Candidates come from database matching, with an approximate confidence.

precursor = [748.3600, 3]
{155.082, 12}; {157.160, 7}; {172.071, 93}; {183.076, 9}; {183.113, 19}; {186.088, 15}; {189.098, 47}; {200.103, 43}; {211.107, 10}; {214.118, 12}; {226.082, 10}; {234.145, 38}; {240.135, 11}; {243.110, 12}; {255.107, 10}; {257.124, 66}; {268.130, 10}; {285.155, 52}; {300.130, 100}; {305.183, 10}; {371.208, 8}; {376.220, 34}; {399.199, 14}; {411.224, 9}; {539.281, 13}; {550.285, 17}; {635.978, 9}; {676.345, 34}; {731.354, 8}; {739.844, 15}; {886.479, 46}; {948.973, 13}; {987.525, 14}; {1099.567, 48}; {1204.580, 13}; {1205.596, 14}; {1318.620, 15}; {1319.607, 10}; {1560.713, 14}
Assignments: 234.145 is y2; 305.183 is y3; 376.220 is y4; 539.281 is y5; 676.345 is y6; 886.479 is y8; 987.525 is y9; 1204.580 is y11; 1318.620 is y12; 1560.713 is y14; 172.071 is b2; 300.130 is b3; 399.199 is b4; 186.088 is int. NA; 200.103 is int. AQ; 214.118 is int. VN; 243.110 is int. NQ; 285.155 is int. VNA
Peptide: [Carbamyl]-GAQVNAVNQNGC[Carbamidomethyl]TPLHYAASK (confidence 99%)
Mods: carbamylation on the N-terminus and carbamidomethylation on C12
Error: +1.5 ppm
Protein match: 26S proteasome non-ATPase regulatory subunit 10 (PSMD10, O75832)
Position in protein: 96-116
Measured neutral mass: 2242.058 Da
Order not fixed by the main ion series: G1-A2, N5-V7, N8-Q9, G11-C12, P14-L15, S20-K21

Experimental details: Biological source: Homo sapiens. Experimental condition: material: lung tissue; clinical group: adjacent non-tumor lung; method: label-free LC-MS/MS, Q Exactive, basic reversed-phase fractionation; fraction: bRPLC fraction 04. Cleavage enzyme: trypsin. Fragmentation mode: HCD.